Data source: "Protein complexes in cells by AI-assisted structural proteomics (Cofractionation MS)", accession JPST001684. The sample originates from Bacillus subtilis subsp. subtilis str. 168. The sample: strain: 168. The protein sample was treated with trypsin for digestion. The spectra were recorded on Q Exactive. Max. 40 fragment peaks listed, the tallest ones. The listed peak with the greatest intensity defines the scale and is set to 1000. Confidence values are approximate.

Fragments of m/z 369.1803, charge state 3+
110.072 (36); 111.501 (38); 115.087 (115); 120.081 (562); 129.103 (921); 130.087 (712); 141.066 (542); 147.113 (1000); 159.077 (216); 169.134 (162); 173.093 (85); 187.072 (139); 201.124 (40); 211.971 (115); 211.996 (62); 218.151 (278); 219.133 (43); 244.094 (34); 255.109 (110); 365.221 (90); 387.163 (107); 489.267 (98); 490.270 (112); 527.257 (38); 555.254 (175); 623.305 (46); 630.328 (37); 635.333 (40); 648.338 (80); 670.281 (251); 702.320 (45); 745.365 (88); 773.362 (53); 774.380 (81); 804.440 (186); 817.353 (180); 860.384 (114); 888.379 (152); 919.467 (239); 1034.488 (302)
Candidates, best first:
1. ADDRPGEFAK - 99%
Mods: none | Chemical formula: C47H72N14O17 | Intensity explained: 66% | Backbone bonds with an ion: 8 of 9 | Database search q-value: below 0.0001 | Protein match: Putative cysteine protease YraA (yraA, O06006) | Location: 81-90 | Organism: Bacillus subtilis | Measured neutral mass: 1104.519 Da | Order not fixed by the main ion series: G6-E7
Annotation:
y1: 147.11
y1-H2O: 129.10
y1-NH3: 130.09
F immonium: 120.08
y9: 1034.49
y2: 218.15
y8: 919.47
a2: 159.08
y7: 804.44
b5: 555.25
b2: 187.07
internal-DDR: 387.16
y3: 365.22
y6: 648.34
y2-NH3: 201.12
a5: 527.26
y6-H2O: 630.33